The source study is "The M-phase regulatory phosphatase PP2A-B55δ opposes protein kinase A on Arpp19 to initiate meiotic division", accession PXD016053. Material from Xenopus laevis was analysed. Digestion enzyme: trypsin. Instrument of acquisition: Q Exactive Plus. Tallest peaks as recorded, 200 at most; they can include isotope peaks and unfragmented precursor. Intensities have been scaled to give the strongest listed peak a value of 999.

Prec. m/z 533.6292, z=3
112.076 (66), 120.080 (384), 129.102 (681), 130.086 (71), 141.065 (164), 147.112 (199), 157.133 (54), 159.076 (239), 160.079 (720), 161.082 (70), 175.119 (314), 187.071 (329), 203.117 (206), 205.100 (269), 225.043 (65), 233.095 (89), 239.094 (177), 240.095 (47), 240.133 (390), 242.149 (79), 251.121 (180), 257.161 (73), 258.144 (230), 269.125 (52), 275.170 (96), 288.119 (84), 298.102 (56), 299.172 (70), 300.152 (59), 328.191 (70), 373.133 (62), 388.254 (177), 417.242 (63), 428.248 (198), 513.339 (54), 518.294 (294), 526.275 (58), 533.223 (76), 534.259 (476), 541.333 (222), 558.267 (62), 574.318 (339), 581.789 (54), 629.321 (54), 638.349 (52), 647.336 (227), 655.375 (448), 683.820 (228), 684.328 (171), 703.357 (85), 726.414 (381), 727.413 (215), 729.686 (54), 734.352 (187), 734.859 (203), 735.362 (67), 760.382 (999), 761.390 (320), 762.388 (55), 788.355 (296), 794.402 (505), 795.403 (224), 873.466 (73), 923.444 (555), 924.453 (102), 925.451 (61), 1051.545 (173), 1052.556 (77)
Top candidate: KVEAINALGEGELQK
Confidence in the match: 99%
Alternative assignments: -
Molecular formula: C69H119N19O24; Calculated monoisotopic mass: 1597.8675 Da; Bond coverage: 10 of 14; Observed mass: 1597.866 Da
Explained peaks:
| m/z | ion |
|---|---|
| 760.382 | y7 |
| 129.102 | y1-H2O |
| 655.375 | b6 |
| 726.414 | b7 |
| 574.318 | y5 |
| 761.390 | y7 iso1 |
| 258.144 | y2-NH3 |
| 541.333 | b5 |
| 727.413 | b7 iso1 |
| 147.112 | y1 |
| 428.248 | b4 |
| 388.254 | y3 |
| 275.170 | y2 |
| 703.357 | y6 |
| 242.149 | int. ALG |
| 873.466 | y8 |
| 257.161 | y2-H2O |
| 130.086 | y1-NH3 |
| 328.191 | b6²⁺ |
| 299.172 | int. AIN |
| 373.133 | int. GEGE |
| 300.152 | int. VEA |
| 762.388 | y7 iso2 |
| 513.339 | a5 |
| 638.349 | b6-NH3 |